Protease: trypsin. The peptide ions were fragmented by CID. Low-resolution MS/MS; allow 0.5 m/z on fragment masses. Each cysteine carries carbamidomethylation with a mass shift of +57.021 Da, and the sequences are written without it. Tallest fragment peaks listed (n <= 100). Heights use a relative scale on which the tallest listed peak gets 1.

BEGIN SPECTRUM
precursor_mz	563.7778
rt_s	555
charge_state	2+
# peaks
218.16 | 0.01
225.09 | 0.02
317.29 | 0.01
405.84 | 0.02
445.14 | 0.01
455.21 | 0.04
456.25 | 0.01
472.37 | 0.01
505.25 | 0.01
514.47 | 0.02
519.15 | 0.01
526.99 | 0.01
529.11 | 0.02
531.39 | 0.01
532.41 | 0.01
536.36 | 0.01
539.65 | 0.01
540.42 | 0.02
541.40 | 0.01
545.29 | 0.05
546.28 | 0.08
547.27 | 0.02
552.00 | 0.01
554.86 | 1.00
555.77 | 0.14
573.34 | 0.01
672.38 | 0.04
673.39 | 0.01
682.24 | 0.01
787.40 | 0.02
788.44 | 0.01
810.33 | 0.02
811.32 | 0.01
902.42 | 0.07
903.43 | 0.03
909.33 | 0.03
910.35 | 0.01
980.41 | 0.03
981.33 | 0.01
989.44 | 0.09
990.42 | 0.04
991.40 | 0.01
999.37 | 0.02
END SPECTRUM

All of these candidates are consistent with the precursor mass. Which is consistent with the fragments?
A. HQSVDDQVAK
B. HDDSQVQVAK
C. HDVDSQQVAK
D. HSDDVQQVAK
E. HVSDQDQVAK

HSDDVQQVAK, choice D.

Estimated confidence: very strong, 99%
Peak labels: 225.09 b2, 455.21 b4, 456.25 b4 M+1, 554.86 precursor-H2O^2, 672.38 y6, 673.39 y6 M+1, 787.40 y7, 788.44 y7 M+1, 810.33 b7, 811.32 b7 M+1, 902.42 y8, 903.43 y8 M+1, 909.33 b8, 910.35 b8 M+1, 980.41 b9, 981.33 b9 M+1, 989.44 y9, 990.42 y9 M+1